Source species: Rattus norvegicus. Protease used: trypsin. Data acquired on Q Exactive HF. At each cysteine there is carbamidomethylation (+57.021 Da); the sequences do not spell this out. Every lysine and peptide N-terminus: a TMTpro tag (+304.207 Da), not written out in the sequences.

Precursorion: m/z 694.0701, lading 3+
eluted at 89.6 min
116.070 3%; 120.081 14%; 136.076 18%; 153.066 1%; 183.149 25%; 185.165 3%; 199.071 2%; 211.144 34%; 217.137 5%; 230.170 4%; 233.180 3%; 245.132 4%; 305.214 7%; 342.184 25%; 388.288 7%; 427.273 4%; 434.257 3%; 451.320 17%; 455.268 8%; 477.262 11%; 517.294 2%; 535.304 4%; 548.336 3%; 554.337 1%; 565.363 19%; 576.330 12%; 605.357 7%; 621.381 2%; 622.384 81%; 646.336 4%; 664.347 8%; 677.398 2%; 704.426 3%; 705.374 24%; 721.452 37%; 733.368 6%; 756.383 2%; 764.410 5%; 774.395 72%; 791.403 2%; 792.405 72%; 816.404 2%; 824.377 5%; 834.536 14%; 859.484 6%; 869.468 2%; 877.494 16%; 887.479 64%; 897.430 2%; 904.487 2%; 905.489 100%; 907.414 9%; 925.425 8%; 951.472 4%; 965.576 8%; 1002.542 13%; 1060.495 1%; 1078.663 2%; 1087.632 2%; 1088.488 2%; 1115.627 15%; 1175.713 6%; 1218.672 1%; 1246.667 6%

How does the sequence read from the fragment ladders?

For precursor m/z 694.0701 and charge 3+: neutral mass 2079.188 Da.

y ladder from the C-terminus, baseline water + proton = 19.018:
y1 451.320: +432.302 = K(+304.21)
y2 565.363: +114.043 = N
y3 622.384: +57.021 = G
y4 721.452: +99.068 = V
y5 834.536: +113.084 = L/I
y6 965.576: +131.040 = M
y7 1078.663: +113.087 = L/I
y8 1175.713: +97.050 = P
What is left from the last y ion to MH+: 904.48 = a gap of unknown composition

b series (read from the N-terminus; start 1.007, a proton):
b2 477.262: +476.255 = a mass that would fit D + G, after taking off the terminal +304.21
b3 576.330: +99.068 = V
b4 705.374: +129.044 = E
b5 792.405: +87.031 = S
b6 905.489: +113.084 = L/I
b7 1002.542: +97.053 = P
b8 1115.627: +113.085 = L/I
b9 1246.667: +131.040 = M

These steps get as far as <476.255>VESLPLMLVGNK, leaving the gaps open. Each L may be isoleucine.

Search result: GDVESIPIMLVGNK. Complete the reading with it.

(+304.21)-GD weighs 476.256, for the gap of 476.255.
Calculated mass 2079.190 Da; observed 2079.188 Da.

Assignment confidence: confident
Marked peaks: b_6 = 905.489, y_3 = 622.384, b_5 = 792.405, b_5-H2O = 774.395, b_6-H2O = 887.479, y_4 = 721.452, IP internal = 211.144, PIM internal = 342.184, IP-CO internal = 183.149, b_4 = 705.374, y_2 = 565.363, y_1 = 451.320, a_6 = 877.494, b_8 = 1115.627, y_5 = 834.536, b_7 = 1002.542, b_3 = 576.330, b_2 = 477.262, y_6 = 965.576, IPIM internal = 455.268, y_3-NH3 = 605.357, whole tag = 305.214, y_8 = 1175.713, b_9 = 1246.667, IM-CO internal = 217.137, a_5 = 764.410, IM internal = 245.132, y_4-NH3 = 704.426, a_3 = 548.336, a_8 = 1087.632, y_7 = 1078.663, PIMLV internal = 554.337, a_9 = 1218.672